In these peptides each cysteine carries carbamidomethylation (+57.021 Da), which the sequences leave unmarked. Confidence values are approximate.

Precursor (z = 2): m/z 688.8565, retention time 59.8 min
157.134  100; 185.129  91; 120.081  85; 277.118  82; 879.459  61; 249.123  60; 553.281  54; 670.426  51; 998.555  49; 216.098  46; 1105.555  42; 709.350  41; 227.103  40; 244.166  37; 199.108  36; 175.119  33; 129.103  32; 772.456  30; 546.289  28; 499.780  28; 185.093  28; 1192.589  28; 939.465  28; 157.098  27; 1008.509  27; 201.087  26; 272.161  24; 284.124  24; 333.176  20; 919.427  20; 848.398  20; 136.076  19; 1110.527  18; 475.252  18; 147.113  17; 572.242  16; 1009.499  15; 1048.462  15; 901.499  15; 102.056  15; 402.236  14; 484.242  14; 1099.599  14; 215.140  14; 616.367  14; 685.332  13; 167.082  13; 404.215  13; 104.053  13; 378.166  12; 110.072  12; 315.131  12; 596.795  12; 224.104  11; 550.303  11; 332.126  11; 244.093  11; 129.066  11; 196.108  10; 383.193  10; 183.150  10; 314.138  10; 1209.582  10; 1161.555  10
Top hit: AISPEGLYAAAGEK
Certainty: confident
Formula: C61H97N15O21 | Theoretical neutral mass: 1375.6983 Da | Bonds covered: 10 of 13 | Protein: Uncharacterized protein (Pden_3721, A1B8E4) | Protein's organism: Paracoccus denitrificans | Neutral mass: 1375.698 Da | Residues the ladder does not order: A1-I2, G6-L7, G12-E13
Peak annotations:
y1: 147.113
y3: 333.176
y4: 404.215
y5: 475.252
y6: 546.289
y7: 709.350
y9: 879.459
y10: 1008.509
y11: 1105.555
y11++: 553.281
y12: 1192.589
y12++: 596.795
b2: 185.129
b3: 272.161
y1-H2O: 129.103
a2: 157.134
a3: 244.166
int. PEG: 284.124
int. SPE: 314.138
E immonium: 102.056
Y immonium: 136.076

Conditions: Taxon: Paracoccus denitrificans PD1222. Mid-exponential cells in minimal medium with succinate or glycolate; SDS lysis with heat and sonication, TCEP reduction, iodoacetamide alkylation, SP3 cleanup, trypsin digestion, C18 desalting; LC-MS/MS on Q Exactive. Experimental condition: strain: PD1222; material: cells; time: mid-exponential phase; extract: SDS lysate, tryptic peptides (SP3). Cleavage enzyme: trypsin. The instrument in this experiment was Q Exactive.